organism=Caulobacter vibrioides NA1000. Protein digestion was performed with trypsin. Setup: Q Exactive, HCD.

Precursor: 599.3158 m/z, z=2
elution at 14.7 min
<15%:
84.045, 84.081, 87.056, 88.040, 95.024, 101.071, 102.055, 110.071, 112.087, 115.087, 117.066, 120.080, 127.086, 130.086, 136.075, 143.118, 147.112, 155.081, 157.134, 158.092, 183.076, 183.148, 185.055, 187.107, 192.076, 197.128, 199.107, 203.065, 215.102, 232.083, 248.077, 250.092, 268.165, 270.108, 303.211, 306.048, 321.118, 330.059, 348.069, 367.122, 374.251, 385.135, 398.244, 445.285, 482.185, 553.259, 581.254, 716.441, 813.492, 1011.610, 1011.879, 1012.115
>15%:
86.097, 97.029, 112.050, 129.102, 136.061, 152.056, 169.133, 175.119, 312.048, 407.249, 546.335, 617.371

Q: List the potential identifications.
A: [Gln->pyro-Glu]-QASDPVATAAKR, 99%

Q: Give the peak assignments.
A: a1 84.045 | immonium K-17 84.081 | immonium D 88.040 | immonium Q 101.071 | immonium R-17 112.087 | a2 155.081 | y1-17 158.092 | y1 175.119 | b2 183.076 | int PVA 268.165 | b3 270.108 | y2 303.211 | b4-18 367.122 | y3 374.251 | b4 385.135 | y8-18^2 398.244 | y8^2 407.249 | y4 445.285 | b5 482.185 | y5 546.335 | a6 553.259 | b6 581.254 | y6 617.371 | y7 716.441 | y8 813.492

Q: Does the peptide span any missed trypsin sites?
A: Missed after K11; count 1.

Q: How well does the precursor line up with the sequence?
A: Expected m/z 599.3148; deviation +1.7 ppm.